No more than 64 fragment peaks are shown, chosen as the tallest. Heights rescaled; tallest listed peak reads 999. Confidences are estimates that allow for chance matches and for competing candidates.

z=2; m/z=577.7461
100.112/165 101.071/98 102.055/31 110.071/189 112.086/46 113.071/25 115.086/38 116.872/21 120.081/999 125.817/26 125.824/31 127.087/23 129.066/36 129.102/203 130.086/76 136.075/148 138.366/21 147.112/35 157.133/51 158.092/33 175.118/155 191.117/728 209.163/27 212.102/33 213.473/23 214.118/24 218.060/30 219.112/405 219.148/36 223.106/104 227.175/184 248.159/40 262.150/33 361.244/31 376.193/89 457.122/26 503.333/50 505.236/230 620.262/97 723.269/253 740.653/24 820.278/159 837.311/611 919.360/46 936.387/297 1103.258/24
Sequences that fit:
* AFVNCDENSR	0.99
Modifications: none; Chemical formula: C46H71N15O18S; Precursor error: -4.0 ppm; Share of listed intensity explained: 70%; Bond coverage: 8 of 9; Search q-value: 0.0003; Protein match: Polymeric immunoglobulin receptor (PIGR, P01833); Location: 516-525; Protein's organism: Homo sapiens; Observed mass: 1153.478 Da
Peak assignments: 120.08 is immonium F; 191.12 is a2; 837.31 is y7; 219.11 is b2; 936.39 is y8; 723.27 is y6; 505.24 is y4; 820.28 is y7-NH3; 175.12 is y1; 620.26 is y5; 376.19 is y3; 112.09 is immonium R-NH3; 919.36 is y8-NH3; 158.09 is y1-NH3; 262.15 is y2; 102.06 is immonium E; 218.06 is internal NC; 214.12 is internal VN

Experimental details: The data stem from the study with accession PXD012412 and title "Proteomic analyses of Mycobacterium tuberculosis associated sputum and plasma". Species listed for the study: Mycobacterium tuberculosis and Homo sapiens. Recorded for this sample: extract: FASP tryptic digest. Peptides were produced with trypsin as the protease. The mass spectrometer used was Q Exactive, with HCD as the fragmentation method.